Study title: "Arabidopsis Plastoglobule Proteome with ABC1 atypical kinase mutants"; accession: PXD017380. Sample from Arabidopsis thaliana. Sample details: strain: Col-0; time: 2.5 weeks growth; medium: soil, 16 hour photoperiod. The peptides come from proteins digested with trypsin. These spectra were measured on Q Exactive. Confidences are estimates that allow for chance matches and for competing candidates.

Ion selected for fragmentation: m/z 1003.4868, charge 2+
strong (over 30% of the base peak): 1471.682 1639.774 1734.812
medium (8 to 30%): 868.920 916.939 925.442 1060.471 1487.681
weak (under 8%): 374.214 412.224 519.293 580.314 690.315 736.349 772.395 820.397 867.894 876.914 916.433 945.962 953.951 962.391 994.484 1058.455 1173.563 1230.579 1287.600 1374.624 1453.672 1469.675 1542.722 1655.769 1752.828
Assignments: 1734.812 -> y18-H2O, 1639.774 -> y17, 1471.682 -> y15, 1060.471 -> y10, 925.442 -> y19^2, 916.939 -> y19-NH3^2, 876.914 -> y18^2, 1752.828 -> y18, 736.349 -> y15^2, 820.397 -> y17^2, 1542.722 -> y16, 1287.600 -> y13, 690.315 -> y6, 1374.624 -> y14, 374.214 -> y3, 916.433 -> y19-H2O^2, 1230.579 -> y12, 1173.563 -> y11, 1453.672 -> y15-H2O, 994.484 -> parent-H2O^2, 412.224 -> int. PSGGL, 953.951 -> y20^2
Suggested sequence: VGPP(+15.99)PAPSGGLPGTDNSDQAR, possible / VGPPP(+15.99)APSGGLPGTDNSDQAR, unlikely
Too few site-determining ions to place the modification firmly.
Measured neutral mass: 2004.959 Da